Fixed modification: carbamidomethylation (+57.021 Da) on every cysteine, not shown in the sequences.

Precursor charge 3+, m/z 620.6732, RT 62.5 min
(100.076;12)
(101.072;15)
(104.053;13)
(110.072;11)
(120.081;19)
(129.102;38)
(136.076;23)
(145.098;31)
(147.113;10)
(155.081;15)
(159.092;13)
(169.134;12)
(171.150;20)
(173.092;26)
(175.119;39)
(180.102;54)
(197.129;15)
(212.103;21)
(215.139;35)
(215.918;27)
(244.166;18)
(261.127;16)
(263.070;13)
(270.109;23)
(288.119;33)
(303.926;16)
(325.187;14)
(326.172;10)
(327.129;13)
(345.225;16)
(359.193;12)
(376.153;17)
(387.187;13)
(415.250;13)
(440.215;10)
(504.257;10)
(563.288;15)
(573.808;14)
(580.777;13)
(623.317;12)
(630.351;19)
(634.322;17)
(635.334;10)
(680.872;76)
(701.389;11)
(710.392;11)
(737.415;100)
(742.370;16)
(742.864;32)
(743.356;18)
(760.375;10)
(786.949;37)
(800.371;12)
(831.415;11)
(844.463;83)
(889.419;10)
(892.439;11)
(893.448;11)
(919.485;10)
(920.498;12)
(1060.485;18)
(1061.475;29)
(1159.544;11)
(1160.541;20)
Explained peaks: 175.119 = y1 | 415.250 = y6^2 | 573.808 = y9^2 | 630.351 = y10^2 | 680.872 = y11^2 | 737.415 = y12^2 | 786.949 = y13^2 | 844.463 = y14^2 | 173.092 = b2 | 288.119 = b3 | 387.187 = b4 | 155.081 = b2-18 | 270.109 = b3-18 | 145.098 = a2 | 359.193 = a4
Proposed sequence: ATDVLTITTDRCPLKR
Probability correct: 99%
Competing matches: none
Monoisotopic mass: 1858.9935 Da; Precursor error: +2.3 ppm; Share of listed intensity explained: 40%; From protein: Small ribosomal subunit protein mS35 (Mrps35, Q8BJZ4); Residues: 198-213; Precursor neutral mass: 1858.998 Da; Order taken from the database: A1-T2, T8-D10, R11-K15
Probable co-eluting peptide: IM(ox)DPNIVGNEHYDVAR, charge 3, m/z 620.30; its peaks: 261.127 = b2 | 345.225 = y3 | 376.153 = b3 | 623.317 = y5 | 760.375 = y6 | 889.419 = y7 | 1060.485 = y9 | 1159.544 = y10

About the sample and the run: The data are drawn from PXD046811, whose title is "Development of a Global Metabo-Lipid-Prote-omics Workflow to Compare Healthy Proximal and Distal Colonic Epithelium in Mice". The sample comes from Mus musculus. Sample details: genotype: wild type; health: healthy. Digested with trypsin. Instrument: Q Exactive HF-X, HCD.